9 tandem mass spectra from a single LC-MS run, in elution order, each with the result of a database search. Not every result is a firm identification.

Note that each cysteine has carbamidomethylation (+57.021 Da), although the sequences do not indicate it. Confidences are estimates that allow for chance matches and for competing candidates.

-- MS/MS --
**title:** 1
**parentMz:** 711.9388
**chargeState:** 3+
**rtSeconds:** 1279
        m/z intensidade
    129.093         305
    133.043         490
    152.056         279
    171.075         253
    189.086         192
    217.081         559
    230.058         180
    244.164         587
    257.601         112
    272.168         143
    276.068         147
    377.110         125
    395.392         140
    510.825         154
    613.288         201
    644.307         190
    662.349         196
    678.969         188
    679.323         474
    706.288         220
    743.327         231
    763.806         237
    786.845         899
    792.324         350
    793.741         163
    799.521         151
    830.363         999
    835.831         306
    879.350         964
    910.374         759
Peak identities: 244.16 -> y2+ +PK, 706.29 -> y13++, 763.81 -> y14++ +D, 792.32 -> y15++ +G, 835.83 -> y16++ +S, 879.35 -> y17++ +S, 217.08 -> b2+ +TD, 377.11 -> b3+ +C, 613.29 -> y6-H3PO4+, 743.33 -> y15-H3PO4++, 786.85 -> y16-H3PO4++, 830.36 -> y17-H3PO4++, 910.37 -> y18-H3PO4++, 189.09 -> a2+, 133.04 -> C(cam) immonium
ID: TDCSSGDASRPSSDNADS(ph)PK - probable
Theoretical neutral mass: 2132.7954 Da | Taxon: Homo sapiens

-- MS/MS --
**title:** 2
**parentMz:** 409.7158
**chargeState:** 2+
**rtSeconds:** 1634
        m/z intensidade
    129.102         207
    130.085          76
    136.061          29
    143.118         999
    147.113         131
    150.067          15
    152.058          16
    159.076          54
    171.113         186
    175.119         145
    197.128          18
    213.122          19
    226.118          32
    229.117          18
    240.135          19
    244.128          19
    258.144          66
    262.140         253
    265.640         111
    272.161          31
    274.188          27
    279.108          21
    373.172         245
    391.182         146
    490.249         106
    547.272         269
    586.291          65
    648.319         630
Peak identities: 147.11 -> y1+ +K, 262.14 -> y2+ +D, 391.18 -> y3+ +E, 490.25 -> y4+ +V, 547.27 -> y5+ +G, 648.32 -> y6+ +T, 171.11 -> b2+ +GI, 272.16 -> b3+ +T, 129.10 -> y1-H2O+, 130.09 -> y1-NH3+, 244.13 -> y2-H2O+, 373.17 -> y3-H2O+, 143.12 -> a2+, 159.08 -> internal TG, 229.12 -> internal VE, 240.14 -> internal TGV-H2O, 258.14 -> internal TGV
ID: GITGVEDK - confident
Theoretical neutral mass: 817.4181 Da | Taxon: Homo sapiens

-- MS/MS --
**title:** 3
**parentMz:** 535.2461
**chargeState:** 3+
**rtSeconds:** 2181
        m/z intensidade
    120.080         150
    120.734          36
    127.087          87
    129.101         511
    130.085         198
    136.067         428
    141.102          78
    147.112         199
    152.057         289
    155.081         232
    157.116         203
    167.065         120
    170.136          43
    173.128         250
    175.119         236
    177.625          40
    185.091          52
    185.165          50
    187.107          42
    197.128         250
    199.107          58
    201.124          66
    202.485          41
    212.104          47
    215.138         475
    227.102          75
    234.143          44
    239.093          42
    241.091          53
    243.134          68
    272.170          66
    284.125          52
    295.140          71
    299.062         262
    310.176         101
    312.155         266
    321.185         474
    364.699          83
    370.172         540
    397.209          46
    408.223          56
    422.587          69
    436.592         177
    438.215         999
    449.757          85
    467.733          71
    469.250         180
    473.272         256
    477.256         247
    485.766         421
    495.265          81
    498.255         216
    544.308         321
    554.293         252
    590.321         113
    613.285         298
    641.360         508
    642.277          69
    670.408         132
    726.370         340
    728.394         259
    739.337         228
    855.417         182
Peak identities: 147.11 -> y1+ +K, 310.18 -> y2+ +Y, 397.21 -> y3+ +S, 199.11 -> y3++, 498.26 -> y4+ +T, 613.29 -> y5+ +D, 726.37 -> y6+ +L, 855.42 -> y7+ +E, 129.10 -> y1-H2O+, 130.09 -> y1-NH3+, 467.73 -> y8-H2O++, 239.09 -> b4-NH3++, 554.29 -> b6-H3PO4+
ID: SKT(ph)PTGPELDTSYK - possible; S(ph)KTPTGPELDTSYK - unlikely; SKTPT(ph)GPELDTSYK - unlikely
The fragments leave the site open.
Taxon: Homo sapiens

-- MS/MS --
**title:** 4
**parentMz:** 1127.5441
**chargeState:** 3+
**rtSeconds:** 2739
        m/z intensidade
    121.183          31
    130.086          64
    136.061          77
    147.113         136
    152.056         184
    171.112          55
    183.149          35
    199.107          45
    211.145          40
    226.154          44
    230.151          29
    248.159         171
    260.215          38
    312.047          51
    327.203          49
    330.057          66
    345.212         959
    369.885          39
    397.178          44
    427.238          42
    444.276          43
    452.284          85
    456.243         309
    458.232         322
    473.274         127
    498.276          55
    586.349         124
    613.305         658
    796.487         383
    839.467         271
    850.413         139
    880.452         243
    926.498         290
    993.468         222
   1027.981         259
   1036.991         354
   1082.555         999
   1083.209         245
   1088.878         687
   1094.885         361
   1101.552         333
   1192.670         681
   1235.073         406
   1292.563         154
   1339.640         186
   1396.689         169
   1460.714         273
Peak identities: 147.11 -> y1+ +K, 248.16 -> y2+ +T, 345.21 -> y3+ +P, 473.27 -> y4+ +Q, 586.35 -> y5+ +L, 796.49 -> y7+ +PL, 1192.67 -> y12+, 880.45 -> y18++, 427.24 -> b5+, 498.28 -> b6+ +A, 613.31 -> b7+ +D, 839.47 -> b9+ +LL, 926.50 -> b10+ +S, 130.09 -> y1-NH3+, 230.15 -> y2-H2O+, 327.20 -> y3-H2O+, 456.24 -> y4-NH3+, 1082.56 -> b12-H3PO4+, 1094.89 -> p-H3PO4+++, 171.11 -> internal PT-CO, 183.15 -> internal PL-CO, 199.11 -> internal PT, 211.15 -> internal PL, 397.18 -> internal PGGGQ, 452.28 -> internal QPLL
ID: RGAAAADLLSSS(ph)PESQHGGTQSPGGGQPLLQPTK - possible; RGAAAADLLSSSPESQHGGTQS(ph)PGGGQPLLQPTK - unlikely; RGAAAADLLSS(ph)SPESQHGGTQSPGGGQPLLQPTK - unlikely; RGAAAADLLSSSPES(ph)QHGGTQSPGGGQPLLQPTK - unlikely
The fragments leave the site open.
Taxon: Homo sapiens

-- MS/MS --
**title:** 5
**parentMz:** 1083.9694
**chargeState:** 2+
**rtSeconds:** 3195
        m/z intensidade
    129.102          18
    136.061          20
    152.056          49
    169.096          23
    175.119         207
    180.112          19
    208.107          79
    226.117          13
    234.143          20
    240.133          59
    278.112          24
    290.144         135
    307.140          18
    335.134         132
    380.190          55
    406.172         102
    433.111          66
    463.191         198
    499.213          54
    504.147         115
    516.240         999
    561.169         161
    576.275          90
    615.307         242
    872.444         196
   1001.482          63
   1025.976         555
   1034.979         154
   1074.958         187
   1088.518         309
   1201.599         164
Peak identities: 175.12 -> y1+ +R, 290.14 -> y2+ +D, 516.24 -> y4+ +PE, 615.31 -> y5+ +V, 872.44 -> y8+ +GTV, 1001.48 -> y9+ +E, 1088.52 -> y10+ +S, 1201.60 -> y11+ +I, 226.12 -> b2+ +QP, 499.21 -> y4-NH3+, 208.11 -> b2-H2O+, 433.11 -> b4-NH3+, 504.15 -> b5-NH3+, 561.17 -> b6-NH3+, 1034.98 -> p-H3PO4++, 1074.96 -> p-H2O++
ID: QPS(ph)GAGLCDISEGTVVPEDR - probable
Theoretical neutral mass: 2165.9300 Da | Taxon: Homo sapiens

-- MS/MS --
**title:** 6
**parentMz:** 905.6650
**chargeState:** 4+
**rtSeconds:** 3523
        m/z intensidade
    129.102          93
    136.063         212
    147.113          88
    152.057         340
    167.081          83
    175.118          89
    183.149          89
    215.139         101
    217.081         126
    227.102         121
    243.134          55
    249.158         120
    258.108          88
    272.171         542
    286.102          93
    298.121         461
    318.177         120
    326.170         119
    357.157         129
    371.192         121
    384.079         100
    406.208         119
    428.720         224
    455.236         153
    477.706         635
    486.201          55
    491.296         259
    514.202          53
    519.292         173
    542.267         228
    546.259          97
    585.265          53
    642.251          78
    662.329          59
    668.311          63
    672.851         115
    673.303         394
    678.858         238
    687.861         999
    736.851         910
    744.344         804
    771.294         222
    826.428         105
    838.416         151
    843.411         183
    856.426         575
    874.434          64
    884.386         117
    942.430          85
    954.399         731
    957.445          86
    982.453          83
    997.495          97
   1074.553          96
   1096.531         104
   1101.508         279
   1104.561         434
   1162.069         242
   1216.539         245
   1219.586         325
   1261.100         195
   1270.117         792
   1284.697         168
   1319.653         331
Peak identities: 147.11 -> y1+ +K, 318.18 -> y3+ +GN, 455.24 -> y4+ +H, 542.27 -> y5+ +S, 673.30 -> y6+ +M, 744.34 -> y7+ +A, 843.41 -> y8+ +V, 1101.51 -> y11+ +GSN, 1216.54 -> y12+ +D, 1104.56 -> y21++, 1162.07 -> y22++ +D, 1219.59 -> y23++ +D, 1270.12 -> y24++ +T, 1319.65 -> y25++ +V, 217.08 -> b2+ +SE, 384.08 -> b3+ +S(ph), 129.10 -> y1-H2O+, 1261.10 -> y24-H2O++, 286.10 -> b3-H3PO4+, 642.25 -> b6-H3PO4+, 771.29 -> b7-H3PO4+, 884.39 -> b8-H3PO4+, 942.43 -> b17-H3PO4++, 357.16 -> internal PMQ, 371.19 -> internal QEI, 486.20 -> internal PMQE
ID: SES(ph)PMQEIVTDDGENLRPIVIDGSNVAMSHGNK - confident
Theoretical neutral mass: 3618.6331 Da | Taxon: Homo sapiens

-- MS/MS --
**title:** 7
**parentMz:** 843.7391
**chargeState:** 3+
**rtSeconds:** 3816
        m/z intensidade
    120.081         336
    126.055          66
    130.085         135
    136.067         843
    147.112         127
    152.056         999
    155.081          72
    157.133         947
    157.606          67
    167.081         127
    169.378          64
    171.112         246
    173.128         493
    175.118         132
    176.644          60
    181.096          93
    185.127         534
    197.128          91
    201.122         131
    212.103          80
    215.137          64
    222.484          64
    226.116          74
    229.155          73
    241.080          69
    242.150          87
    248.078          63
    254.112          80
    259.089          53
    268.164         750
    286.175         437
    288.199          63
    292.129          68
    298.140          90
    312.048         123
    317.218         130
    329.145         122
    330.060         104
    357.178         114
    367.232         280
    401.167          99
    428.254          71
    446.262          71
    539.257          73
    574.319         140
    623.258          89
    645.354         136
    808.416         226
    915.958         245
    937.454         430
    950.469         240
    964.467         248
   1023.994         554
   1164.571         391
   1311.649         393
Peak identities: 147.11 -> y1+ +K, 317.22 -> y3+ +AV, 446.26 -> y4+ +E, 574.32 -> y5+ +Q, 645.35 -> y6+ +A, 808.42 -> y7+ +Y, 937.45 -> y8+ +E, 1164.57 -> y10+ +QV, 1311.65 -> y11+ +F, 915.96 -> y16++, 185.13 -> b2+ +AI, 286.18 -> b3+ +T, 130.09 -> y1-NH3+, 229.16 -> y2-NH3+, 428.25 -> y4-H2O+, 950.47 -> y17-H3PO4++, 1023.99 -> y18-H3PO4++, 268.16 -> b3-H2O+, 367.23 -> b4-H2O+, 157.13 -> a2+, 171.11 -> internal AV, 173.13 -> internal TV-CO, 197.13 -> internal IT-H2O, 201.12 -> internal TV, 215.14 -> internal IT, 329.15 -> internal AQE, 357.18 -> internal QVE, 120.08 -> F immonium
ID: AITVFS(ph)PDGHLFQVEYAQEAVK - confident
Theoretical neutral mass: 2528.1989 Da

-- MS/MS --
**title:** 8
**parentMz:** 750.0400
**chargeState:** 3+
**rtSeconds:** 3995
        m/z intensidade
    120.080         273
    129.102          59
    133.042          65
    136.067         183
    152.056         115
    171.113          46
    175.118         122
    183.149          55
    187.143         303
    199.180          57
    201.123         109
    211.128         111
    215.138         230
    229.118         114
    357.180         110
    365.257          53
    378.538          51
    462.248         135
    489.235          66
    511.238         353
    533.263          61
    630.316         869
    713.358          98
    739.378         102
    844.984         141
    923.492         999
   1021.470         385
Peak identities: 175.12 -> y1+ +R, 533.26 -> y4+ +ETQ, 630.32 -> y5+ +P, 1021.47 -> y8+ +PLT(ph), 511.24 -> y8++, 229.12 -> b2+ +EV, 713.36 -> y6-H3PO4+, 357.18 -> y6-H3PO4++, 923.49 -> y8-H3PO4+, 462.25 -> y8-H3PO4++, 201.12 -> a2+, 171.11 -> internal IG, 133.04 -> C(cam) immonium
ID: EVIGGLCSLANIPLT(ph)PETQR - probable
Theoretical neutral mass: 2247.0970 Da | Taxon: Homo sapiens

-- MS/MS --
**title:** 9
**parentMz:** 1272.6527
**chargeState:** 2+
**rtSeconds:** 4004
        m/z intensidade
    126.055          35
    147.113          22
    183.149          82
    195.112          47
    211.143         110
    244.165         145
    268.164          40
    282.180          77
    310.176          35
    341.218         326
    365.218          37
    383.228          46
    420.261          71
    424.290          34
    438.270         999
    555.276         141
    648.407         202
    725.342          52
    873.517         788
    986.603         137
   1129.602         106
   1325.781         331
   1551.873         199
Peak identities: 147.11 -> y1+ +K, 244.17 -> y2+ +P, 341.22 -> y3+ +P, 438.27 -> y4+ +P, 648.41 -> y6+ +PL, 873.52 -> y9+ +PGA, 986.60 -> y10+ +L, 1325.78 -> y13+ +PEL, 1551.87 -> y15+ +PE, 268.16 -> b3+ +GIP, 420.26 -> y4-H2O+, 183.15 -> internal IP-CO, 195.11 -> internal PP, 211.14 -> internal IP, 282.18 -> internal PLA, 383.23 -> internal PLAT, 555.28 -> internal PLATGD
ID: GIPLATGDTS(ph)PEPELLPGAPLPPPK - likely; GIPLAT(ph)GDTSPEPELLPGAPLPPPK - unlikely; GIPLATGDT(ph)SPEPELLPGAPLPPPK - unlikely
The fragments leave the site open.
Taxon: Homo sapiens

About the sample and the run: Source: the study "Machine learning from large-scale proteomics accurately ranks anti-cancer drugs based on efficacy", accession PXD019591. Biological source: Homo sapiens. Recorded for this sample: material: cancer cell line. enzyme=trypsin. These spectra were measured on Q Exactive Plus.